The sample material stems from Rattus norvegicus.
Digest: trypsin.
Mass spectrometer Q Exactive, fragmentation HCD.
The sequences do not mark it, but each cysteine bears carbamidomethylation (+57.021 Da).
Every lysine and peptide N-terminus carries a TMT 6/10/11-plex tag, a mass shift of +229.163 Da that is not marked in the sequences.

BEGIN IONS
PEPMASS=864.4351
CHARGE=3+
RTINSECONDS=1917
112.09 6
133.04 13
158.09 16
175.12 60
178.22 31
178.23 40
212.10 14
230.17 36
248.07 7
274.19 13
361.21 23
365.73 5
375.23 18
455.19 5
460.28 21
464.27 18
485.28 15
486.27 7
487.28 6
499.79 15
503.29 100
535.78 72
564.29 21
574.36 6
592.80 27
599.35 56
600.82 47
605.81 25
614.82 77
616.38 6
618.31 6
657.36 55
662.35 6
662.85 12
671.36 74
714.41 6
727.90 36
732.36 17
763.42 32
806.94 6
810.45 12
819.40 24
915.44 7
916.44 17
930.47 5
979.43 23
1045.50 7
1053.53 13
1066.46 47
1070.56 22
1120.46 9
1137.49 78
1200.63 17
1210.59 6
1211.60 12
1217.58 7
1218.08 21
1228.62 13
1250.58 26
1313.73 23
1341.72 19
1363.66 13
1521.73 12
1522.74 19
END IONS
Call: MVRPNQDGTLIASCSNDQTVR - firm, 99%
Molecular formula: C102[13C]4H180N33[15N]O37S2 | Error: +1.5 ppm | Share of listed intensity explained: 79% | Cleavages seen: 17 of 20 | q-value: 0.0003 | Protein match: Platelet-activating factor acetylhydrolase IB subunit alpha (Pafah1b1, P63004) | Precursor neutral mass: 2590.283 Da | Order not shown by the fragments: P4-D7
Ion assignments: 112.09 -> imm(R-NH3), 133.04 -> imm(C(cam)), 158.09 -> y1-NH3, 175.12 -> y1, 212.10 -> internal PN, 230.17 -> intact tag, 248.07 -> internal SC, 274.19 -> y2, 361.21 -> b1, 375.23 -> y3, 455.19 -> internal PNQD, 460.28 -> b2, 485.28 -> y4-H2O, 486.27 -> y4-NH3, 503.29 -> y4, 535.78 -> b7(2+), 564.29 -> b8(2+), 599.35 -> b3-NH3, 605.81 -> b9-H2O(2+), 614.82 -> b9(2+), 616.38 -> b3, 618.31 -> y5, 662.35 -> b10-H2O(2+), 662.85 -> b10-NH3(2+), 671.36 -> b10(2+), 727.90 -> b11(2+), 732.36 -> y6, 763.42 -> b12(2+), 806.94 -> b13(2+), 810.45 -> b5-NH3, 819.40 -> y7, 930.47 -> b15(2+), 979.43 -> y8, 1053.53 -> b7-NH3, 1066.46 -> y9, 1070.56 -> b7, 1120.46 -> y10-NH3, 1137.49 -> y10, 1200.63 -> a9, 1211.60 -> b9-NH3, 1228.62 -> b9, 1250.58 -> y11, 1313.73 -> a10, 1341.72 -> b10, 1363.66 -> y12, 1521.73 -> y14, 1522.74 -> y14 13C